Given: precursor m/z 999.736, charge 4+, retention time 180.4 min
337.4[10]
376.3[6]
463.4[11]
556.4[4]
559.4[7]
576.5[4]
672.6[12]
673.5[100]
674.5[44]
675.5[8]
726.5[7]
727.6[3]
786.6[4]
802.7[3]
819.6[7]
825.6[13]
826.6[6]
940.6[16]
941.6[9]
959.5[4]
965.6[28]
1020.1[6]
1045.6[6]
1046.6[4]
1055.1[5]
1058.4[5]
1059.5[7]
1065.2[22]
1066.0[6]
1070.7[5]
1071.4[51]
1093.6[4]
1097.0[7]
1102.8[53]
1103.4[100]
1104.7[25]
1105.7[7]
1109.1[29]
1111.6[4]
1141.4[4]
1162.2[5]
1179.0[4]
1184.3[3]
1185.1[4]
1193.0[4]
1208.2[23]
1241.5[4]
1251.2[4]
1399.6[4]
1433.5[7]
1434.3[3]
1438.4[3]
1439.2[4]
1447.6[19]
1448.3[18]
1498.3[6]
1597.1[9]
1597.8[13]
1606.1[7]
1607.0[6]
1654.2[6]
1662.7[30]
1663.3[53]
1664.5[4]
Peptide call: [+229.1629]-GGLVGLVDYPDDDEDDDEDEDK[+229.1629]EDTLPLSK[+229.1629]
Reliability: 90%
Other possibilities: nothing close
Formula: C162[13C]12H270N35[15N]3O68 | Precursor neutral mass: 3994.915 Da | Order not shown by the fragments: G1-V4, G5-L6, P10-E20, D21-T25
Identified fragments: 673.5 (y4) | 674.5 (y4 13C) | 1662.7 (b26²⁺) | 965.6 (y21³⁺) | 1447.6 (y21²⁺) | 940.6 (b8) | 825.6 (b7) | 463.4 (y2) | 337.4 (y4²⁺) | 1597.1 (b25-H2O²⁺ or b25-NH3²⁺) | 941.6 (b8 13C) | 559.4 (y3-NH3) | 726.5 (b6) | 826.6 (b7 13C) | 376.3 (y1) | 786.6 (y5) | 576.5 (y3) | 556.4 (b4) | 727.6 (b6 13C) | 802.7 (y10²⁺)

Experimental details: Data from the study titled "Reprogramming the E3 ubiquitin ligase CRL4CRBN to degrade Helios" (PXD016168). The sample under study is from Homo sapiens. Conditions of this sample: run type: fraction series; strain: Jurkat; material: cells; health: T-cell acute lymphoblastic leukemia cell line; time: 4 hours; tmt channels: vehicle (DMSO) x3, ALV1 1 µM, ALV2 1 µM; fraction: 24. Peptides were produced with trypsin as the protease. Instrument = Orbitrap Fusion Lumos; fragmentation = CID. Expect fragment mass errors of up to 0.5 m/z.